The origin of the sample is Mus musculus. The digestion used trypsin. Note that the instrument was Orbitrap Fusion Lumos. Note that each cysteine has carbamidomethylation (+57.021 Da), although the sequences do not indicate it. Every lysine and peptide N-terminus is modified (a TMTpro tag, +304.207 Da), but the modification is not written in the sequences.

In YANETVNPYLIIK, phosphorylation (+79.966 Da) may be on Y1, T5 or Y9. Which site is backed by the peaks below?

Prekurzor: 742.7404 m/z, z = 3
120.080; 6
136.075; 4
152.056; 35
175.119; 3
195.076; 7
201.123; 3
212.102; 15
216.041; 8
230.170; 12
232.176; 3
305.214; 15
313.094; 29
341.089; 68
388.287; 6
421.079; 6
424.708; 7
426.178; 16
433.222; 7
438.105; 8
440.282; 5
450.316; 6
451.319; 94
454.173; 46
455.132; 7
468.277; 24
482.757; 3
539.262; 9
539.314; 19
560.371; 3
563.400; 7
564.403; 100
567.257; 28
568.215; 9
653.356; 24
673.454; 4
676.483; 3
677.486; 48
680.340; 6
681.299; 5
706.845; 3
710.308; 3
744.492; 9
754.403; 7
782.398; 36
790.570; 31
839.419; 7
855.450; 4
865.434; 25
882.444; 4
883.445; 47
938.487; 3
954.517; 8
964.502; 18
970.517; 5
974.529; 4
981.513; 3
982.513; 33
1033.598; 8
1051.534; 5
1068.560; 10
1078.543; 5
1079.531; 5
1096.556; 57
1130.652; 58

The modification is placed on Y9, which gives YANETVNPY[Phospho]LIIK. A modification at Y9 accounts for b5 at 883.445, b7 at 1096.556 and y6 at 1130.652, whereas one at T5 does not. Compatible with b5 at 883.445, b7 at 1096.556 and y6 at 1130.652: Y9. Not compatible: Y1.

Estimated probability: 99%
Peak identities:
136.075: Y immonium
201.123: internal-TV
212.102: internal-NP
216.041: Y(ph) immonium
305.214: intact tag
313.094: internal-PY[Phospho]-CO
341.089: internal-PY[Phospho]
440.282: a1
451.319: y1
454.173: internal-PY[Phospho]L
455.132: internal-NPY[Phospho]
468.277: b1
539.314: b2
564.403: y2
567.257: internal-PY[Phospho]LI
568.215: internal-NPY[Phospho]L
653.356: b3
677.486: y3
680.340: internal-PY[Phospho]LII
754.403: a4
782.398: b4
790.570: y4
855.450: a5
865.434: b5-H2O
883.445: b5
954.517: a6
964.502: b6-H2O
982.513: b6
1033.598: y5
1068.560: a7
1078.543: b7-H2O
1079.531: b7-NH3
1096.556: b7
1130.652: y6